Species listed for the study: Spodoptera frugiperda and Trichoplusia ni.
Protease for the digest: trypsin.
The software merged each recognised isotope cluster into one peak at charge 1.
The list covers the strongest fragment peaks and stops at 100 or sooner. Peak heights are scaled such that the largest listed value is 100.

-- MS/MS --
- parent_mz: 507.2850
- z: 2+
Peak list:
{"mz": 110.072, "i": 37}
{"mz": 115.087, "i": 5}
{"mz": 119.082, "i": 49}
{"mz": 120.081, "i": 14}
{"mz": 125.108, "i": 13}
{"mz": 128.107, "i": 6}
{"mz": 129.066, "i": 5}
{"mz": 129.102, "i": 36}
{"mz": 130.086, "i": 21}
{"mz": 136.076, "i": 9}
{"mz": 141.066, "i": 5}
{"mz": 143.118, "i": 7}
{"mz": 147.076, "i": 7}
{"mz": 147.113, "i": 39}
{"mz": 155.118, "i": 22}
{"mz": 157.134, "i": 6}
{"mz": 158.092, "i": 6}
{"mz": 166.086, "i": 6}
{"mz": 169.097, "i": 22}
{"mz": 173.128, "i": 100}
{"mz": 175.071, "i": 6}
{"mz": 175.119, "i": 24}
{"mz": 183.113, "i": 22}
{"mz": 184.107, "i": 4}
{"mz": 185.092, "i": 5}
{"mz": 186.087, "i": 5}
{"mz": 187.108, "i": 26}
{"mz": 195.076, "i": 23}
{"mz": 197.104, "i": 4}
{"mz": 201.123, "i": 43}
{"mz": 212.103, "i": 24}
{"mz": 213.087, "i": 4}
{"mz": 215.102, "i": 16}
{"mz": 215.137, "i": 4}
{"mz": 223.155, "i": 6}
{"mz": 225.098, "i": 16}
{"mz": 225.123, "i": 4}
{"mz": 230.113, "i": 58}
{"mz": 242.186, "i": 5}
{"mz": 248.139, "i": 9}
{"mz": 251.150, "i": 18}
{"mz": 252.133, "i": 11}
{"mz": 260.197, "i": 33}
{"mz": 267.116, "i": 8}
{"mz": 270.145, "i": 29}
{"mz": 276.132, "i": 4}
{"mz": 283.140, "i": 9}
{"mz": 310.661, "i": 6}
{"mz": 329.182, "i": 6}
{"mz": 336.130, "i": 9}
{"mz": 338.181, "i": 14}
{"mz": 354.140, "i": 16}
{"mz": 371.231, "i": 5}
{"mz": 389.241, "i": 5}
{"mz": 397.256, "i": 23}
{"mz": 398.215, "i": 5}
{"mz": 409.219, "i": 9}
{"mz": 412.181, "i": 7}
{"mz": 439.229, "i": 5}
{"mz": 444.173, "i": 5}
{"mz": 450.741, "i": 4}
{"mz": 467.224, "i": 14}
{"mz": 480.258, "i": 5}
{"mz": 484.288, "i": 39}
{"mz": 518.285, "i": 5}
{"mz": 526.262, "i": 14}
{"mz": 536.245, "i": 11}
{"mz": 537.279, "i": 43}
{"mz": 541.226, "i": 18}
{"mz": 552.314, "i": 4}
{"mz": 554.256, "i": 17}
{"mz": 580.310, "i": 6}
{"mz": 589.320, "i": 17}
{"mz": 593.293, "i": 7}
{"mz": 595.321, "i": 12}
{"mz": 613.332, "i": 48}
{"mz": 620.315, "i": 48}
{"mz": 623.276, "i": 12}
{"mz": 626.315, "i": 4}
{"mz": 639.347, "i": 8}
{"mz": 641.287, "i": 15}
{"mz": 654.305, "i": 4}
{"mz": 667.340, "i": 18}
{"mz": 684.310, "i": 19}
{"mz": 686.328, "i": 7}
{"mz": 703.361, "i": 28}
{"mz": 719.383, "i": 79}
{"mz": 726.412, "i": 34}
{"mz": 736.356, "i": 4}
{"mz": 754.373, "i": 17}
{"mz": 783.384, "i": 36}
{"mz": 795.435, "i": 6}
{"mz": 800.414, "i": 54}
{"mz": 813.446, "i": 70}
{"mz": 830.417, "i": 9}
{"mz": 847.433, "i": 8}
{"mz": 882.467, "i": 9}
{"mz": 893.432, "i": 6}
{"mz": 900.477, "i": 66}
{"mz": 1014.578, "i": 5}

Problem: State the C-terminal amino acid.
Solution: K, that is, lysine.

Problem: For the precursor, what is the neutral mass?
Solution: From (m/z − 1.00728) × 2 we get 1012.555 Da.

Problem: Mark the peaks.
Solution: 147.113: y1 | 260.197: y2 | 397.256: y3 | 484.288: y4 | 613.332: y5 | 726.412: y6 | 813.446: y7 | 900.477: y8 | 450.741: y8^2+ | 201.123: b2 | 754.373: b7 | 129.102: y1-18 | 130.086: y1-17 | 242.186: y2-18 | 595.321: y5-18 | 795.435: y7-18 | 882.467: y8-18 | 183.113: b2-18 | 270.145: b3-18 | 736.356: b7-18 | 173.128: a2 | 336.130: internal-ESH-18 | 338.181: internal-SHL | 354.140: internal-ESH | 467.224: internal-LESH | 110.072: immonium H

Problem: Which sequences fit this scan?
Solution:
1. LSSLESHLK, confident, 99%